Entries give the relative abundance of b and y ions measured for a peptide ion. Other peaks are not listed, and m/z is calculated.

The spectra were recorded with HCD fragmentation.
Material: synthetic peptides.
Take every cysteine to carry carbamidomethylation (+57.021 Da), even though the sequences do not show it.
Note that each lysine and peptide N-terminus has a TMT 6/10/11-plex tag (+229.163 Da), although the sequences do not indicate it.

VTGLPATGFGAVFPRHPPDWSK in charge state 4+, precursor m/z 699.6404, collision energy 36
329.24, Intensität 5 = b1
376.28, Intensität 11 = y1
430.29, Intensität 3 = b2
431.24, Intensität 6 = y5++
463.31, Intensität 8 = y2
479.76, Intensität 34 = y6++
487.31, Intensität 23 = b3
548.29, Intensität 1 = y7++
574.98, Intensität 2 = y13+++
600.39, Intensität 100 = b4
624.00, Intensität 2 = y14+++
626.34, Intensität 2 = y8++
643.01, Intensität 2 = y15+++
649.39, Intensität 29 = y3
674.87, Intensität 21 = y9++
676.69, Intensität 3 = y16+++
697.44, Intensität 2 = b5
716.39, Intensität 1 = b19+++
732.72, Intensität 1 = y18+++
748.40, Intensität 23 = y10++
764.41, Intensität 6 = y4
768.48, Intensität 21 = b6
789.43, Intensität 2 = y20+++
797.94, Intensität 22 = y11++
833.46, Intensität 13 = y12++
850.99, Intensität 7 = b15++
861.47, Intensität 12 = y5
861.97, Intensität 50 = y13++
869.53, Intensität 8 = b7
919.52, Intensität 12 = b16++
926.55, Intensität 19 = b8
935.50, Intensität 15 = y14++
958.52, Intensität 12 = y6
964.01, Intensität 25 = y15++
1014.54, Intensität 15 = y16++
1050.05, Intensität 5 = y17++
1073.62, Intensität 2 = b9
1095.58, Intensität 4 = y7
1098.58, Intensität 3 = y18++
1130.64, Intensität 2 = b10
1201.68, Intensität 3 = b11
1210.64, Intensität 1 = b21++
1348.73, Intensität 1 = y9

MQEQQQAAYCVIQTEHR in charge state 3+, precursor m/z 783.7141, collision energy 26
175.12, Intensität 11 = y1
312.18, Intensität 18 = y2
335.67, Intensität 2 = y5++
361.21, Intensität 6 = b1
392.21, Intensität 6 = y6++
441.22, Intensität 10 = y3
441.74, Intensität 5 = y7++
489.27, Intensität 15 = b2
521.76, Intensität 15 = y8++
542.27, Intensität 27 = y4
603.29, Intensität 19 = y9++
618.31, Intensität 23 = b3
638.81, Intensität 10 = y10++
670.33, Intensität 39 = y5
674.33, Intensität 6 = y11++
738.36, Intensität 8 = y12++
746.37, Intensität 37 = b4
783.41, Intensität 100 = y6
874.43, Intensität 27 = b5
882.48, Intensität 31 = y7
1002.49, Intensität 13 = b6
1042.51, Intensität 47 = y8
1073.52, Intensität 16 = b7
1088.01, Intensität 2 = b16++
1144.56, Intensität 27 = b8
1205.57, Intensität 35 = y9
1276.61, Intensität 24 = y10
1307.63, Intensität 8 = b9
1347.65, Intensität 15 = y11
1467.66, Intensität 3 = b10
1475.71, Intensität 3 = y12
1566.72, Intensität 2 = b11

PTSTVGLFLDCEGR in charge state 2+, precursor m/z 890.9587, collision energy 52
175.12, Intensität 72 = y1
232.14, Intensität 100 = y2
327.22, Intensität 5 = b1
361.18, Intensität 11 = y3
428.27, Intensität 35 = b2
515.30, Intensität 44 = b3
521.21, Intensität 57 = y4
616.35, Intensität 54 = b4
636.24, Intensität 5 = y5
715.42, Intensität 19 = b5
772.44, Intensität 63 = b6
885.52, Intensität 9 = b7
1032.59, Intensität 3 = b8

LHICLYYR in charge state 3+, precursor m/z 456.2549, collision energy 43
175.12, Intensität 25 = y1
240.66, Intensität 10 = b2++
297.20, Intensität 2 = b3++
338.18, Intensität 10 = y2
343.25, Intensität 100 = b1
377.22, Intensität 3 = b4++
480.31, Intensität 59 = b2
501.25, Intensität 16 = y3
593.40, Intensität 6 = b3
614.33, Intensität 14 = y4
774.36, Intensität 20 = y5
887.44, Intensität 3 = y6

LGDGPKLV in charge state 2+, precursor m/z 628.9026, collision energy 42
231.17, Intensität 14 = y2
343.25, Intensität 24 = b1
400.28, Intensität 11 = b2
513.82, Intensität 17 = b6++
515.30, Intensität 100 = b3
570.36, Intensität 8 = b7++
572.32, Intensität 14 = b4
588.43, Intensität 2 = y3
669.38, Intensität 2 = b5
685.48, Intensität 12 = y4
742.50, Intensität 54 = y5
857.53, Intensität 4 = y6
914.55, Intensität 15 = y7

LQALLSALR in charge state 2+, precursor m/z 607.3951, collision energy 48
175.12, Intensität 100 = y1
288.20, Intensität 9 = y2
343.25, Intensität 44 = b1
359.24, Intensität 11 = y3
446.27, Intensität 13 = y4
471.31, Intensität 59 = b2
542.35, Intensität 99 = b3
559.36, Intensität 9 = y5
655.43, Intensität 67 = b4
672.44, Intensität 8 = y6
743.48, Intensität 12 = y7
768.52, Intensität 22 = b5
855.55, Intensität 13 = b6
871.54, Intensität 13 = y8
926.59, Intensität 2 = b7

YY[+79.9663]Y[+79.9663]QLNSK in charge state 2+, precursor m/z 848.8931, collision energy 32
376.28, Intensität 85 = y1
393.23, Intensität 83 = b1
463.31, Intensität 100 = y2
577.35, Intensität 87 = y3
636.26, Intensität 37 = b2
690.43, Intensität 40 = y4
818.49, Intensität 21 = y5
879.29, Intensität 22 = b3
1007.35, Intensität 34 = b4
1061.52, Intensität 17 = y6
1120.44, Intensität 33 = b5
1234.48, Intensität 37 = b6
1304.55, Intensität 30 = y7
1321.51, Intensität 12 = b7

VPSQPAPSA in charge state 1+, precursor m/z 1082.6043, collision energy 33
274.14, Intensität 56 = y3
329.24, Intensität 100 = b1
345.18, Intensität 6 = y4
426.29, Intensität 5 = b2
442.23, Intensität 57 = y5
513.32, Intensität 19 = b3
570.29, Intensität 5 = y6
641.38, Intensität 93 = b4
738.43, Intensität 8 = b5
754.37, Intensität 45 = y8
809.47, Intensität 44 = b6
993.56, Intensität 4 = b8

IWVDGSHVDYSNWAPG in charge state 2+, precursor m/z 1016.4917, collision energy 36
173.09, Intensität 18 = y2
244.13, Intensität 2 = y3
343.25, Intensität 19 = b1
529.33, Intensität 11 = b2
562.31, Intensität 18 = b8++
619.82, Intensität 100 = b9++
628.40, Intensität 8 = b3
701.35, Intensität 16 = b10++
743.43, Intensität 26 = b4
744.87, Intensität 10 = b11++
800.45, Intensität 8 = b5
801.89, Intensität 15 = b12++
887.48, Intensität 32 = b6
894.93, Intensität 2 = b13++
1024.54, Intensität 11 = b7
1123.61, Intensität 3 = b8
1238.64, Intensität 5 = b9

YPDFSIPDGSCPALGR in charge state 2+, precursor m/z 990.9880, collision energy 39
175.12, Intensität 13 = y1
232.14, Intensität 5 = y2
345.22, Intensität 3 = y3
393.23, Intensität 75 = b1
490.29, Intensität 2 = b2
513.31, Intensität 18 = y5
515.24, Intensität 1 = y10++
605.31, Intensität 43 = b3
673.35, Intensität 4 = y6
752.38, Intensität 10 = b4
760.38, Intensität 2 = y7
817.40, Intensität 100 = y8
839.41, Intensität 24 = b5
932.43, Intensität 2 = y9
952.50, Intensität 16 = b6
1029.48, Intensität 35 = y10
1142.56, Intensität 4 = y11
1164.58, Intensität 6 = b8
1229.59, Intensität 5 = y12
1376.66, Intensität 16 = y13
1588.74, Intensität 11 = y15

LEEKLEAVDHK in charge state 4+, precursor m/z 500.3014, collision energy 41
257.17, Intensität 29 = y2++
314.68, Intensität 10 = y3++
343.25, Intensität 7 = b1
364.22, Intensität 2 = y4++
376.28, Intensität 72 = y1
472.30, Intensität 14 = b2
479.80, Intensität 59 = b4++
513.33, Intensität 50 = y2
536.34, Intensität 36 = b5++
541.64, Intensität 2 = b10+++
600.87, Intensität 100 = b6++
628.36, Intensität 25 = y3
636.38, Intensität 37 = b7++
685.92, Intensität 9 = b8++
699.43, Intensität 1 = y8++
727.43, Intensität 5 = y4
743.43, Intensität 29 = b9++
798.47, Intensität 4 = y5
811.96, Intensität 1 = b10++
828.47, Intensität 1 = y10++
927.51, Intensität 2 = y6

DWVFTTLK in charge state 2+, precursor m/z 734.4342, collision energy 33
345.20, Intensität 100 = b1
376.28, Intensität 69 = y1
489.36, Intensität 31 = y2
531.28, Intensität 79 = b2
590.41, Intensität 36 = y3
630.34, Intensität 98 = b3
691.46, Intensität 58 = y4
777.41, Intensität 44 = b4
838.52, Intensität 92 = y5
878.46, Intensität 21 = b5
937.59, Intensität 35 = y6
979.51, Intensität 17 = b6
1092.59, Intensität 12 = b7
1123.67, Intensität 35 = y7